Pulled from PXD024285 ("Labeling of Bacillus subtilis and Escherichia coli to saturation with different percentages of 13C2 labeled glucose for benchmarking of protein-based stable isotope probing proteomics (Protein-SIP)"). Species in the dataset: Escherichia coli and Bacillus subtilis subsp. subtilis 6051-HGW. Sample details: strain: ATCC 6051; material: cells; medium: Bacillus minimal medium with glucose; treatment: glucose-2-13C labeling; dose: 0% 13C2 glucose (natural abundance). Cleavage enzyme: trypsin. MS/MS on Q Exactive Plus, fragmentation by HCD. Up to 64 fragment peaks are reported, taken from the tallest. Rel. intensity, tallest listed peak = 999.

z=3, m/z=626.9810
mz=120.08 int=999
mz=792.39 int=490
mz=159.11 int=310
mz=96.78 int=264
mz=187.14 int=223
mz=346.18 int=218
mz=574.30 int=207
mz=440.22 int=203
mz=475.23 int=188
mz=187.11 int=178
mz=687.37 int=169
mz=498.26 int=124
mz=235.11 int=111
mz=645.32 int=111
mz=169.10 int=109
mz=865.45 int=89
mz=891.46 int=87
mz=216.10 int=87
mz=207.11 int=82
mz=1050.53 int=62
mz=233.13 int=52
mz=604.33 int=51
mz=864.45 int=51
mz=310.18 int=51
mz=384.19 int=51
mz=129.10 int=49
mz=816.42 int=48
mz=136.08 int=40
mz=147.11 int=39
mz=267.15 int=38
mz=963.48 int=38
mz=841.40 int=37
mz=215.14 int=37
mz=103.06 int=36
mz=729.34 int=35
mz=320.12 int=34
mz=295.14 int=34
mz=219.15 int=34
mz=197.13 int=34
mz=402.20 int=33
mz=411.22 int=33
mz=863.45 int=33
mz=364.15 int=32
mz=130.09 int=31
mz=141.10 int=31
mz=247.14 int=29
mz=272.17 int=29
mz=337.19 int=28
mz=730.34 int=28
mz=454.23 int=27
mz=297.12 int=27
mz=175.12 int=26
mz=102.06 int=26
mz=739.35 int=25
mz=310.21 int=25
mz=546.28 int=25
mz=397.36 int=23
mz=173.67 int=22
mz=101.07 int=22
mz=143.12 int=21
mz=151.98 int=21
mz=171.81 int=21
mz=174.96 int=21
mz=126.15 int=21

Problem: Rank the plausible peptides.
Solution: SVSQPAVGDFVFFSTYK
Estimated confidence: secure, 99%
Other candidates: none in contention

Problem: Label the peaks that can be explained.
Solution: 101.07 [imm. Q], 120.08 [imm. F], 129.10 [y1-H2O], 130.09 [y1-NH3], 136.08 [imm. Y], 147.11 [y1], 159.11 [a2], 169.10 [b2-H2O], 187.11 [b2], 207.11 [internal FS-CO], 216.10 [internal SQ], 219.15 [internal FV-CO], 235.11 [internal FS], 247.14 [internal FV], 267.15 [internal FF-CO], 295.14 [internal FF], 310.18 [y2], 320.12 [internal GDF], 384.19 [b4-H2O], 402.20 [b4], 411.22 [y3], 440.22 [internal PAVGD], 498.26 [y4], 645.32 [y5], 792.39 [y6], 841.40 [b9], 891.46 [y7]
Looks chimeric with: TLEEGQAVSFEIVEGNR (3+), giving 175.12 [y1], 215.14 [b2], 346.18 [y3], 475.23 [y4], 574.30 [y5], 687.37 [y6], 729.34 [b7], 816.42 [y7], 1050.53 [y9]